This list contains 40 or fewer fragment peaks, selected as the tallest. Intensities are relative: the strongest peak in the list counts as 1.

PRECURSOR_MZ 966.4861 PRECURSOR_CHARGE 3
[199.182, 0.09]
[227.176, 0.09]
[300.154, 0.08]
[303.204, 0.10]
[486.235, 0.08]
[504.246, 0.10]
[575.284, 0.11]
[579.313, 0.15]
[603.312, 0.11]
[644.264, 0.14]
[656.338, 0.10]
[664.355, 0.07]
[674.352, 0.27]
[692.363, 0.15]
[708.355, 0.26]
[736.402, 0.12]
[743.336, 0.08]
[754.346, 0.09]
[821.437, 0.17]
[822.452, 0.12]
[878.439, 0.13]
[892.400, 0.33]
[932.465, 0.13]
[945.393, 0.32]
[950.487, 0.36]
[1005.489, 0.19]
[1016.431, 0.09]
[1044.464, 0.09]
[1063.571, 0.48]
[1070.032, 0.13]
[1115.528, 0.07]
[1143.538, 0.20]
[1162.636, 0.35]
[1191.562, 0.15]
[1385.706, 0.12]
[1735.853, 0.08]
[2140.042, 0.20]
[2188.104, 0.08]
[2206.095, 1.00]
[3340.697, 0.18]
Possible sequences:
#1 GTVTYVAPPGNYDVSDVVLELEFEGVK: 90%
PTMs: none | Chemical formula: C132H201N29O44 | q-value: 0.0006 | Order not shown by the fragments: G1-A7, P8-V17, F23-E24, G25-K27
Peak labels: 303.204 -> y3 | 579.313 -> y5 | 708.355 -> y6 | 821.437 -> y7 | 950.487 -> y8 | 1063.571 -> y9 | 1162.636 -> y10 | 2206.095 -> y20 | 692.363 -> b7 | 932.465 -> y8-H2O | 2188.104 -> y20-H2O | 504.246 -> b5-H2O | 603.312 -> b6-H2O | 674.352 -> b7-H2O | 644.264 -> int PPGNYD

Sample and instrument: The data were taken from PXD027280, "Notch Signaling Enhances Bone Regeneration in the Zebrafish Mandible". The sample derives from Danio rerio. Proteins were digested with trypsin. Acquired on Q Exactive HF. Charge deconvolution was applied to those fragments whose charge was readable.